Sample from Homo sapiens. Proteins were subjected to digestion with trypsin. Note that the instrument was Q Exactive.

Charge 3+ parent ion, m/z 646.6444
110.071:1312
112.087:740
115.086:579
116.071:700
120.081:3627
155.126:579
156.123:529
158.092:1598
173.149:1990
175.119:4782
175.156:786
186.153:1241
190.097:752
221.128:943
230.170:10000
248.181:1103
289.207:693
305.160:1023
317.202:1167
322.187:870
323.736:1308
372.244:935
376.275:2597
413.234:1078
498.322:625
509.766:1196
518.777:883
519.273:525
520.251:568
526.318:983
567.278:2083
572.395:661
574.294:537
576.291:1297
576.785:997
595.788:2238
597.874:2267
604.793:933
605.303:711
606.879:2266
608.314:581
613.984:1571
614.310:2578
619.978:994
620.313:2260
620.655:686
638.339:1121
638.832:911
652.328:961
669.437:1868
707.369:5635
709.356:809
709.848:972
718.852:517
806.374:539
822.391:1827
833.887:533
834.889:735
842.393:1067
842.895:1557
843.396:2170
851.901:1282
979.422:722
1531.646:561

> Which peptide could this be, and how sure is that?
* (tmt)-SK(tmt)S(ph)C(cam)DDGLNTFR | probable
* (tmt)-S(ph)K(tmt)SC(cam)DDGLNTFR | unlikely
The peaks do not settle the modification site.

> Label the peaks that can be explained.
* 175.119 = y1
* 322.187 = y2
* 707.369 = y6
* 317.202 = b1
* 158.092 = y1-NH3
* 305.160 = y2-NH3
* 519.273 = y4-H2O
* 520.251 = y4-NH3
* 372.244 = b3-H3PO4++
* 509.766 = b5-H3PO4++
* 567.278 = b6-H3PO4++
* 595.788 = b7-H3PO4++
* 652.328 = b8-H3PO4++
* 709.356 = b9-H3PO4++
* 289.207 = a1
* 613.984 = prec-H3PO4+++
* 112.087 = immonium R-NH3
* 120.081 = immonium F
* 230.170 = tag ion

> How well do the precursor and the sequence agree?
Calculated m/z 646.6446 implies an error of -0.3 ppm.

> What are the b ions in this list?
b1.

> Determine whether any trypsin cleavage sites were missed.
1 missed, following K2.